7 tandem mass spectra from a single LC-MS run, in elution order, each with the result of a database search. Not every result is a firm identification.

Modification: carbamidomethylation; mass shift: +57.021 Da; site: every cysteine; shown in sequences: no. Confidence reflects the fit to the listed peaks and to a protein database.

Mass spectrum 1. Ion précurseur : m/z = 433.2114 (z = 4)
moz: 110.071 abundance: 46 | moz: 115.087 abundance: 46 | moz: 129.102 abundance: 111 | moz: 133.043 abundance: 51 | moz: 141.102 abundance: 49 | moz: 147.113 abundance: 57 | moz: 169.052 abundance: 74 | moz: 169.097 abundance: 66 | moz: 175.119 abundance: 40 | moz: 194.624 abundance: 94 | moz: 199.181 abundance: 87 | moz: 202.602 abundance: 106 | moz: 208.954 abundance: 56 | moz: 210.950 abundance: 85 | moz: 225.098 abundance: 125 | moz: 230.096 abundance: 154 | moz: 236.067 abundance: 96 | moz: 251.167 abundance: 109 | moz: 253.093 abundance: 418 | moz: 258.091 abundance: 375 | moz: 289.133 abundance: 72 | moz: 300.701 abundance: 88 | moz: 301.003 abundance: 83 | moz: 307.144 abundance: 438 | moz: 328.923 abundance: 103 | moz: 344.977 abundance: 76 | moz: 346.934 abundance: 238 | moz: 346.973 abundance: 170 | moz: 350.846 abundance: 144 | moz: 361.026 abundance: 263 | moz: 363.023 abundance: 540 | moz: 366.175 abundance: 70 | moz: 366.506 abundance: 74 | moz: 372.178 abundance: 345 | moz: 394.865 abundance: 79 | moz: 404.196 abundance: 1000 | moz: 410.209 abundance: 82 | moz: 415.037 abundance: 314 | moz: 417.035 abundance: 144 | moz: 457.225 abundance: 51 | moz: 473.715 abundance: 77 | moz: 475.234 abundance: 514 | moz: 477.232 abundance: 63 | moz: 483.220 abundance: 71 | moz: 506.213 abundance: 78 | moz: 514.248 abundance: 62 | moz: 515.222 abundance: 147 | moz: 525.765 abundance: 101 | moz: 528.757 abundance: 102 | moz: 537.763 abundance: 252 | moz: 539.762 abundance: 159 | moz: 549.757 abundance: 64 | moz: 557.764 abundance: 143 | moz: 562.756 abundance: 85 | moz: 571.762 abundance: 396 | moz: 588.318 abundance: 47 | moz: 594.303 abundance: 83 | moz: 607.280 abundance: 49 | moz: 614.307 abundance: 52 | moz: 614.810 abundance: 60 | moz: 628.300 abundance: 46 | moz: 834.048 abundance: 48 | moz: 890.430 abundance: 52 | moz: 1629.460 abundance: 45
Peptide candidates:
  DHM[Oxidation]DKKEEIIAPCK - 99%
Modified residues: oxidation on M3
Intensity explained: 44%
Interpreted peaks: 110.071 -> imm H, 129.102 -> y1-H2O, 133.043 -> imm C(cam), 147.113 -> y1, 202.602 -> y3²⁺, 225.098 -> a2, 253.093 -> b2, 289.133 -> y2-H2O, 307.144 -> y2, 372.178 -> EEI internal, 404.196 -> y3, 457.225 -> y4-H2O, 475.234 -> y4, 506.213 -> b8-H2O²⁺, 515.222 -> b8²⁺, 562.756 -> b9-H2O²⁺, 571.762 -> b9²⁺, 588.318 -> y5, 628.300 -> b10²⁺

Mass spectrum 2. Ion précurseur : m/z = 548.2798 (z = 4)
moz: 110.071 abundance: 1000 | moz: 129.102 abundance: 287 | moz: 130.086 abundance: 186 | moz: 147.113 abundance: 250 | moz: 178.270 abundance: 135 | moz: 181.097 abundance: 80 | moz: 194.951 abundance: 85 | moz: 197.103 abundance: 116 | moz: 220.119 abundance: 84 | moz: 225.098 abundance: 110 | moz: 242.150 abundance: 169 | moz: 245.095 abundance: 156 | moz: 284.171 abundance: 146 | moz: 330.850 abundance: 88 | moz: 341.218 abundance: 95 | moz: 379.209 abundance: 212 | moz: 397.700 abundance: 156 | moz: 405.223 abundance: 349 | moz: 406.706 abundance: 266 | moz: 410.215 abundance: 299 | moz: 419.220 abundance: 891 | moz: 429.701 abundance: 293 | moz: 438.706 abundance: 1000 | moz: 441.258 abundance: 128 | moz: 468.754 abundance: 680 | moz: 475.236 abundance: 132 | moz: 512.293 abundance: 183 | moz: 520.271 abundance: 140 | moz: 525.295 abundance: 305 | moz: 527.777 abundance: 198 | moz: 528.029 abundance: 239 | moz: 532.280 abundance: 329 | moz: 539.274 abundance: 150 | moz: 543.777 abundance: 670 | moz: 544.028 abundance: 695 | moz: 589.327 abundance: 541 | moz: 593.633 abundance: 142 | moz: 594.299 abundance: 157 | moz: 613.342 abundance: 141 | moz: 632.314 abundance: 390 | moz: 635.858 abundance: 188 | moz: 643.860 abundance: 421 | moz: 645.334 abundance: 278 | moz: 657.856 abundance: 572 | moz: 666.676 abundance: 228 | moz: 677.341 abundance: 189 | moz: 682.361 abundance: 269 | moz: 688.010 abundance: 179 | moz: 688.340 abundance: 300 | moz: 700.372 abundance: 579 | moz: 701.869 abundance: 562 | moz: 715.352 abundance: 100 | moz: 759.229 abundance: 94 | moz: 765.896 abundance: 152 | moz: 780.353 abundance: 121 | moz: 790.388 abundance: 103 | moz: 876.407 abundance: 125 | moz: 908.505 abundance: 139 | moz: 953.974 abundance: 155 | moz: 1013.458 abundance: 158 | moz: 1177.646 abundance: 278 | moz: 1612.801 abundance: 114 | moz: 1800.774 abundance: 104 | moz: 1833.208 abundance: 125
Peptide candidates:
  GRINATSHVIQHPM[Oxidation]YGAGHK - 99%
Modified residues: oxidation on M14
Intensity explained: 69%
Interpreted peaks: 110.071 -> imm H, 129.102 -> y1-H2O, 130.086 -> y1-NH3, 147.113 -> y1, 197.103 -> b2-NH3, 225.098 -> SH internal, 242.150 -> IQ internal, 245.095 -> PM[Oxidation] internal, 284.171 -> y2, 341.218 -> VIQ internal, 379.209 -> IQH internal, 406.706 -> y8-CH4SO²⁺, 410.215 -> b8-H2O²⁺, 419.220 -> b8²⁺, 438.706 -> y8²⁺, 441.258 -> b4, 468.754 -> b9²⁺, 512.293 -> b5, 520.271 -> b14³⁺, 525.295 -> b10²⁺, 532.280 -> p-CH4SO⁴⁺, 543.777 -> p-H2O⁴⁺, 544.028 -> p-NH3⁴⁺, 589.327 -> b11²⁺, 593.633 -> b16³⁺, 613.342 -> b6, 632.314 -> y6, 657.856 -> b12²⁺, 677.341 -> y12²⁺, 682.361 -> b7-H2O, 700.372 -> b7, 715.352 -> y7-CH4SO, 876.407 -> y8, 953.974 -> b18²⁺, 1013.458 -> y9, 1177.646 -> b11

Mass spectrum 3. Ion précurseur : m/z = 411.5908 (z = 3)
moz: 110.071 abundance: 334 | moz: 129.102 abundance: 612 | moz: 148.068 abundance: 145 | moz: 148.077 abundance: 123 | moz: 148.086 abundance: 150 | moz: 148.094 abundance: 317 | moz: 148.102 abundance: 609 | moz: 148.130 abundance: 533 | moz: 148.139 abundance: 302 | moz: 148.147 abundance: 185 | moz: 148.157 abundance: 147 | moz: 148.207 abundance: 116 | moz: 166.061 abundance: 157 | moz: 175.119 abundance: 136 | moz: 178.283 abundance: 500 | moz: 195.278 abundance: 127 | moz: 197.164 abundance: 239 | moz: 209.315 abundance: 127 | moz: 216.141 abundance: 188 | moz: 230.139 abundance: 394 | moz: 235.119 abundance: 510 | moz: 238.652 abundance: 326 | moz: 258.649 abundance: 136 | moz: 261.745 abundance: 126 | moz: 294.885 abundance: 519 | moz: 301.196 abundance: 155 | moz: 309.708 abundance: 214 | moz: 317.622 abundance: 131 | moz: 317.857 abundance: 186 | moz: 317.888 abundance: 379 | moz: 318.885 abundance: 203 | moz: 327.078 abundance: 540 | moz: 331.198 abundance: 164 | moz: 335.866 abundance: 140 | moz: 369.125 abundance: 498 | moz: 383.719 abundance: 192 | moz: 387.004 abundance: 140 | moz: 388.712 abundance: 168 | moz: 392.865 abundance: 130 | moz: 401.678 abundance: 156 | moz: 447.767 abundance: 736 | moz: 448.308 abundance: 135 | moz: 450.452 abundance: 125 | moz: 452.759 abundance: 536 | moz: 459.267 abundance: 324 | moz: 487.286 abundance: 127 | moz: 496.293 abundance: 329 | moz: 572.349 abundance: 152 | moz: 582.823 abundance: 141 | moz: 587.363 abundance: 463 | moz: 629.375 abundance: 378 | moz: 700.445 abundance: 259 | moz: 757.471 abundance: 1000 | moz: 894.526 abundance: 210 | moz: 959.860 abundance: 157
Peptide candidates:
  KLPHGLGNLRK - 99%
Modified residues: none
Intensity explained: 36%
Interpreted peaks: 110.071 -> imm H, 129.102 -> y1-H2O, 230.139 -> b4-NH3²⁺, 238.652 -> b4²⁺, 258.649 -> b5-NH3²⁺, 331.198 -> y9³⁺, 447.767 -> y8²⁺, 459.267 -> b4-NH3, 496.293 -> y9²⁺, 587.363 -> y5, 629.375 -> b6-NH3, 700.445 -> y6, 757.471 -> y7, 894.526 -> y8

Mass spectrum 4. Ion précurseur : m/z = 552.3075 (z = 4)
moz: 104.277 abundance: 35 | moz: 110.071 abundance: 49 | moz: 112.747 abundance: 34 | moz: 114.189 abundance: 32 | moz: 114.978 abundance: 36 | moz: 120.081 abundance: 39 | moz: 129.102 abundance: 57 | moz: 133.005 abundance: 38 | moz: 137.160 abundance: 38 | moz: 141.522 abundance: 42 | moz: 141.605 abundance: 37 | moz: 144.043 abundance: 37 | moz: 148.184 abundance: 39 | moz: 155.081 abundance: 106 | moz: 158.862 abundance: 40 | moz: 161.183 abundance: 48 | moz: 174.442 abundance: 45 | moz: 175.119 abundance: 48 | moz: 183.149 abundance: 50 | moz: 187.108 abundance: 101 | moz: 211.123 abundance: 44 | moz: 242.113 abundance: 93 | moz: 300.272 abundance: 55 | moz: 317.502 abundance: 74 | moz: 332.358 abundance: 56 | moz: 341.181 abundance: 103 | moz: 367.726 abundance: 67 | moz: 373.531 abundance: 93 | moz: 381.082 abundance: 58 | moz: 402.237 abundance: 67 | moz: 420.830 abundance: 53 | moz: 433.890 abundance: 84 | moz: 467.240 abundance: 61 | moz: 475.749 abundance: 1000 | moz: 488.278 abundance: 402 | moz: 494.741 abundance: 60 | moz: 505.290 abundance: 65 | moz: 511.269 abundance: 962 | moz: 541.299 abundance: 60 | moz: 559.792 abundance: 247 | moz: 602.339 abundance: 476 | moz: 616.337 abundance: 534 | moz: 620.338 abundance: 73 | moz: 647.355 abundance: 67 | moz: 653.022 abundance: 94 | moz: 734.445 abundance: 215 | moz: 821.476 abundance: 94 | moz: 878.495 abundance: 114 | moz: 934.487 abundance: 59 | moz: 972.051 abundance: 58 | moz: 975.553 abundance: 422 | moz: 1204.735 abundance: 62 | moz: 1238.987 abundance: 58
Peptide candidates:
  RRGHVTQDAPIPGSPLYTIK - 90%
Modified residues: none
Intensity explained: 68%
Interpreted peaks: 110.071 -> imm H, 129.102 -> y1-H2O, 155.081 -> PG internal, 242.113 -> PGS internal, 317.502 -> b8³⁺, 341.181 -> b9³⁺, 367.726 -> y6²⁺, 373.531 -> b10³⁺, 402.237 -> y7-H2O²⁺, 467.240 -> b8-NH3²⁺, 475.749 -> b8²⁺, 488.278 -> y9²⁺, 511.269 -> b9²⁺, 559.792 -> b10²⁺, 616.337 -> b11²⁺, 734.445 -> y6, 821.476 -> y7, 878.495 -> y8, 975.553 -> y9

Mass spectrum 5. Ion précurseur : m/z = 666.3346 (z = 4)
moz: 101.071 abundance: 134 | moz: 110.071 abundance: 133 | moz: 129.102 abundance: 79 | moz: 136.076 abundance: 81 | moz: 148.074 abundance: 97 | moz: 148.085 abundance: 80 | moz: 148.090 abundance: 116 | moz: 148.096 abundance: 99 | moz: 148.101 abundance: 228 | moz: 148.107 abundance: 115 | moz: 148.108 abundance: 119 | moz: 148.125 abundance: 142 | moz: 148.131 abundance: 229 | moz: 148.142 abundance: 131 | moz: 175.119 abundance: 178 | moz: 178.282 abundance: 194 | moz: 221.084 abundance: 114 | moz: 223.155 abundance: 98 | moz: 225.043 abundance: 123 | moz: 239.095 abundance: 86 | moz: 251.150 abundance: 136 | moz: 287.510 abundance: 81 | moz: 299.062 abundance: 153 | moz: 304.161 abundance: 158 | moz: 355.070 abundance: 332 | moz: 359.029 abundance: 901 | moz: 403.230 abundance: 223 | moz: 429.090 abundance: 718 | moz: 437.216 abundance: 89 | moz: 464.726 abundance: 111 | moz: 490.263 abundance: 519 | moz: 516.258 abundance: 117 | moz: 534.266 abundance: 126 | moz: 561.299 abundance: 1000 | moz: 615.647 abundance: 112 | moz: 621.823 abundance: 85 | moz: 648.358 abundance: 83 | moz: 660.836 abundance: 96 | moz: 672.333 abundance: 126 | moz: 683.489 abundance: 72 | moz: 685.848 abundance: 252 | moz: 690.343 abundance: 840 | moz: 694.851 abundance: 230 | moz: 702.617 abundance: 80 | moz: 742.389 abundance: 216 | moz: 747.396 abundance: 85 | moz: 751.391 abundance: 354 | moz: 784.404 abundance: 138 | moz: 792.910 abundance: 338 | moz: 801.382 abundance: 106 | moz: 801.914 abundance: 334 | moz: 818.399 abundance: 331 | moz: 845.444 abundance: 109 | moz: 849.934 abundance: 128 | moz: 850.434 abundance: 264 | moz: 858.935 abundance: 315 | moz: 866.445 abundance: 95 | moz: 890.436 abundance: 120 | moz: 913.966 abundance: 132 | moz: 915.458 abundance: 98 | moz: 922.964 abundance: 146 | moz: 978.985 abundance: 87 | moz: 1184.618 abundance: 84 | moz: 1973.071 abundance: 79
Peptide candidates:
  [Gln->pyro-Glu]-QLTAHLQDVNRELTNQQEASVER - 99%
Modified residues: cyclisation to pyroglutamate on the N-terminus
Intensity explained: 54%
Interpreted peaks: 101.071 -> imm Q, 110.071 -> imm H, 175.119 -> y1, 223.155 -> HL-CO internal, 251.150 -> HL internal, 304.161 -> y2, 403.230 -> y3, 464.726 -> y8-H2O²⁺, 490.263 -> y4, 516.258 -> b5-H2O, 534.266 -> b5, 561.299 -> y5, 615.647 -> b16³⁺, 672.333 -> y6-H2O, 685.848 -> b12-H2O²⁺, 690.343 -> y6, 694.851 -> b12²⁺, 742.389 -> b13-H2O²⁺, 751.391 -> b13²⁺, 792.910 -> b14-H2O²⁺, 801.914 -> b14²⁺, 818.399 -> y7, 849.934 -> b15-H2O²⁺, 858.935 -> b15²⁺, 890.436 -> b8, 913.966 -> b16-H2O²⁺, 922.964 -> b16²⁺

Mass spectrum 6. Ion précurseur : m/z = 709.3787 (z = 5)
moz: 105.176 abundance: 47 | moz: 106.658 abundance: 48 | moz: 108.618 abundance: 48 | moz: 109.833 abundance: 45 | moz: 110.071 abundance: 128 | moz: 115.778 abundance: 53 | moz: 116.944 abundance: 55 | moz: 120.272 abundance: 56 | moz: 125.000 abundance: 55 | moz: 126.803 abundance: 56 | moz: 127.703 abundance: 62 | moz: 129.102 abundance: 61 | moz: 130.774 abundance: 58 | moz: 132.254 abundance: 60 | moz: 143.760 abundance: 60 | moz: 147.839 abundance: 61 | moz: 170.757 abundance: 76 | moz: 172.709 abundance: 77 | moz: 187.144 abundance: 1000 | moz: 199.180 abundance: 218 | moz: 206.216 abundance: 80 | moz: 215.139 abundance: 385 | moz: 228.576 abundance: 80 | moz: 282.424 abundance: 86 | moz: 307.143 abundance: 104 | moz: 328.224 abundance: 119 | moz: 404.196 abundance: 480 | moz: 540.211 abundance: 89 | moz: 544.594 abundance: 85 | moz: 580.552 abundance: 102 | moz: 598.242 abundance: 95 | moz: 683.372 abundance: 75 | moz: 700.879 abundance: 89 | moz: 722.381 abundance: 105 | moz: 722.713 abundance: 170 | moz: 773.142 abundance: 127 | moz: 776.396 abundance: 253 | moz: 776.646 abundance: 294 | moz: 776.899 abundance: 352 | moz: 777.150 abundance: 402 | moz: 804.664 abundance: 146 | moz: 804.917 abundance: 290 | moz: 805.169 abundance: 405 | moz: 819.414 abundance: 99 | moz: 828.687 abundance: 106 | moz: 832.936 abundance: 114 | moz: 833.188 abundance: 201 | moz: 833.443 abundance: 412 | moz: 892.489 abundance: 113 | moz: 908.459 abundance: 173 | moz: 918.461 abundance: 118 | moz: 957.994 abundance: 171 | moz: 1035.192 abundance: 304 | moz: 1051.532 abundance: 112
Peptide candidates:
  TLLISTLHRPMDLHVFHALRQPDVPNHPCK - 60%
Interpreted peaks: 110.071 -> imm H, 129.102 -> y1-H2O, 187.144 -> a2, 215.139 -> b2, 307.143 -> y2, 328.224 -> b3, 404.196 -> y3, 722.381 -> y18³⁺, 722.713 -> y18³⁺ 13C, 908.459 -> y15²⁺, 957.994 -> y16²⁺

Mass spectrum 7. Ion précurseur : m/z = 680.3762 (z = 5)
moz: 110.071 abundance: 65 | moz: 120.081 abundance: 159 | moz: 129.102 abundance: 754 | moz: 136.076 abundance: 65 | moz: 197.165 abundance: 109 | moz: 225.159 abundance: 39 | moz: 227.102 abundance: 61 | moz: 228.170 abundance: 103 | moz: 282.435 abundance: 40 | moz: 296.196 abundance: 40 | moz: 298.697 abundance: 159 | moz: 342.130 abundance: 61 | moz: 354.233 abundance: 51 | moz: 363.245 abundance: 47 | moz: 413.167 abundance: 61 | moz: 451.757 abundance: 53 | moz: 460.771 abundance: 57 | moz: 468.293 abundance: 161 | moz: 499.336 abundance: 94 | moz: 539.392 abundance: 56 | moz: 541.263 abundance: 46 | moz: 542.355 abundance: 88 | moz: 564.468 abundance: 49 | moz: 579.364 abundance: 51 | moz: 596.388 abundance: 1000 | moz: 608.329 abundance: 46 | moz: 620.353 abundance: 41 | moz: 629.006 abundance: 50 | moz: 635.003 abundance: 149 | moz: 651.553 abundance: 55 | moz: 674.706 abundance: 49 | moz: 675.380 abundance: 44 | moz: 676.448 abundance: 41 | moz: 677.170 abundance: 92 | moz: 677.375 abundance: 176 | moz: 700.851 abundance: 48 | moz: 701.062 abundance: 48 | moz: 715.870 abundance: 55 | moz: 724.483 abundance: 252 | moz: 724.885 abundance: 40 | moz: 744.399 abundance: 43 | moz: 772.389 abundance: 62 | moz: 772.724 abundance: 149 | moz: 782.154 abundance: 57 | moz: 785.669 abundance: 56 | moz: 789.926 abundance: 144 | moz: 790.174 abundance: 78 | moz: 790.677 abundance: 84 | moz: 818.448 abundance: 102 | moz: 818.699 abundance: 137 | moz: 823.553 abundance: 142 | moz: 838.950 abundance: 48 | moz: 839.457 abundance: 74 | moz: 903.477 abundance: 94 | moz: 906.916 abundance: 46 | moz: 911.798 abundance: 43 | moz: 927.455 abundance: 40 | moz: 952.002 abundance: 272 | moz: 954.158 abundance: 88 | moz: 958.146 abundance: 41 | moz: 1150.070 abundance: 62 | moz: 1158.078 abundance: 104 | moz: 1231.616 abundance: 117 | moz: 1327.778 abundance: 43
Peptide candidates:
  KIAILHENFTTVKPEDAYEDFIVKPPVRK - 90%
Modified residues: none
Intensity explained: 68%
Interpreted peaks: 110.071 -> imm H, 120.081 -> imm F, 129.102 -> y1-H2O, 136.076 -> imm Y, 225.159 -> b2-NH3, 227.102 -> PE internal, 228.170 -> VK internal, 296.196 -> b3-NH3, 298.697 -> y5²⁺, 342.130 -> PED internal, 354.233 -> y6-NH3²⁺, 413.167 -> PEDA internal, 451.757 -> b8-NH3²⁺, 499.336 -> y4, 539.392 -> b5, 542.355 -> y9²⁺, 579.364 -> y5-NH3, 596.388 -> y5, 635.003 -> y16³⁺, 675.380 -> b12-H2O²⁺, 676.448 -> b6, 724.483 -> y6, 744.399 -> y19³⁺, 772.389 -> b20³⁺, 772.724 -> b20³⁺ 13C, 823.553 -> y7, 838.950 -> y14²⁺, 839.457 -> y14²⁺ 13C, 903.477 -> y15²⁺, 952.002 -> y16²⁺, 1158.078 -> b20²⁺, 1231.616 -> b21²⁺, 1327.778 -> y11

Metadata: The sample was taken from Homo sapiens. Sample details: run type: fraction series; material: purified dynactin complex from brain; treatment: BS3 crosslinking; dose: 1.5 mM BS3; time: 2 hours crosslinking at 4 °C; extract: strong cation exchange crosslink enrichment; fraction: SCX fractions 24-27. Peptides were generated by digestion with trypsin. Tandem mass spectra were obtained on Orbitrap Fusion Lumos.